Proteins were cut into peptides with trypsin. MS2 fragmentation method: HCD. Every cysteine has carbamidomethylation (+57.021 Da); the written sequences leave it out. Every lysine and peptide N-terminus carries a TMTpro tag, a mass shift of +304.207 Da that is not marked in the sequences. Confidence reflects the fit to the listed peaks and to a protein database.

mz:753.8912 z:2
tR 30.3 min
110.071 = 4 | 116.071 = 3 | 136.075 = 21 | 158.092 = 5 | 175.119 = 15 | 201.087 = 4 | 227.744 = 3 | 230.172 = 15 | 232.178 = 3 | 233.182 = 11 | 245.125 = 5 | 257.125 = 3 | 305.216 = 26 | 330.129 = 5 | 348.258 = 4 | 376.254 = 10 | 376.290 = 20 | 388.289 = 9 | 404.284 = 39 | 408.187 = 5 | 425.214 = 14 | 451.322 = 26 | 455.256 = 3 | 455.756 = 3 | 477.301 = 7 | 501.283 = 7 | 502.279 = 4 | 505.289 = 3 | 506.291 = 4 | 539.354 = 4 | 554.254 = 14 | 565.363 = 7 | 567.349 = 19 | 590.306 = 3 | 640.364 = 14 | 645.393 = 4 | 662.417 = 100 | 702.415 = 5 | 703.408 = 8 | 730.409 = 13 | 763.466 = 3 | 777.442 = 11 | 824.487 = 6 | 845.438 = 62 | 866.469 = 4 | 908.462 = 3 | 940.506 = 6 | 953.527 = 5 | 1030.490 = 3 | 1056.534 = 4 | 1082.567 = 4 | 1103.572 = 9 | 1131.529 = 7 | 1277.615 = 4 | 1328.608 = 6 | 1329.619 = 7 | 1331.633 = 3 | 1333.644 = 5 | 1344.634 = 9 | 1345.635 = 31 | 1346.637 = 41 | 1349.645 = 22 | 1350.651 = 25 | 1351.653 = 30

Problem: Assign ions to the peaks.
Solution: imm. Y at 136.075 | y1-NH3 at 158.092 | y1 at 175.119 | y2-NH3 at 245.125 | intact tag at 305.216 | a1 at 348.258 | b1 at 376.254 | y3-NH3 at 408.187 | y3 at 425.214 | b2 at 477.301 | y4 at 554.254 | b3 at 640.364 | b5 at 824.487 | b6 at 953.527 | y8 at 1030.490 | b7 at 1082.567 | y9 at 1131.529

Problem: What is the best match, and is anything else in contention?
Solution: ATYIAEEYSR
Reliability: 99%

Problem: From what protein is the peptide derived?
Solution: DNA replication licensing factor MCM3 (MCM3, P25205), residues 587 to 596.

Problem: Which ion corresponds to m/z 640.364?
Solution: At m/z 640.364 the ion is b3, which denotes the first 3 residues (ATY), charge 1+.

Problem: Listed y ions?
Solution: y1, y3, y4, y8 and y9.